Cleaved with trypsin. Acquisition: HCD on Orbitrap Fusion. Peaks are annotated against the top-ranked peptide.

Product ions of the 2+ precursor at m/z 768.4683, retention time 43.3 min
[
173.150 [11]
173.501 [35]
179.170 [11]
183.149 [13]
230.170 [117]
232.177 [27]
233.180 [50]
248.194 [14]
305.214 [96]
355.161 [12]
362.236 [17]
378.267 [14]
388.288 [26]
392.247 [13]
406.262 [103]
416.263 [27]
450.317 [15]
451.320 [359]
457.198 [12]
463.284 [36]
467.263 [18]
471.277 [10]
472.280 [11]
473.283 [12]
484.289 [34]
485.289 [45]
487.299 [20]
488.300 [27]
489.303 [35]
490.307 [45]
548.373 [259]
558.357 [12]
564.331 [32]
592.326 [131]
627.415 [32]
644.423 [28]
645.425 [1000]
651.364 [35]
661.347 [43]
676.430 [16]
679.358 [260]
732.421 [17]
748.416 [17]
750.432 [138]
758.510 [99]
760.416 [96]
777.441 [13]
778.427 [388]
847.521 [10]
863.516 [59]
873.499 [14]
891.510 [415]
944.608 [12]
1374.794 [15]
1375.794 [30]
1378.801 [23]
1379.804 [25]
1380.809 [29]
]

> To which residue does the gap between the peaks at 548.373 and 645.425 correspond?
For a gap of 97.052, the match is proline (P), with residue mass 97.053.

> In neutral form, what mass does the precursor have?
In daltons, 1534.922, from (m/z − 1.00728) × 2.

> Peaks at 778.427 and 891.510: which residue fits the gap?
The gap equals 113.083 and corresponds to leucine or isoleucine (L/I), which has a residue mass of 113.084.

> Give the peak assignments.
451.320 y1 | 548.373 y2 | 645.425 y3 | 758.510 y4 | 944.608 y6 | 406.262 b1 | 463.284 b2 | 592.326 b3 | 679.358 b4 | 778.427 b5 | 891.510 b6 | 627.415 y3-H2O | 661.347 b4-H2O | 760.416 b5-H2O | 873.499 b6-H2O | 378.267 a1 | 564.331 a3 | 651.364 a4 | 750.432 a5 | 863.516 a6 | 305.214 tag ion

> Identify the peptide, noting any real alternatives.
1. [TMTpro]-TGESVLPPK[TMTpro] (confidence 0.99)

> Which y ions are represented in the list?
y1, y2, y3, y4 and y6.

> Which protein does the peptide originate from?
Proline-rich coiled-coil 2C (Prrc2c, A0ABK0LXS5), residues 1513 to 1521.

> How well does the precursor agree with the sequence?
The calculated m/z equals 768.4681; accordingly, the error equals +0.3 ppm.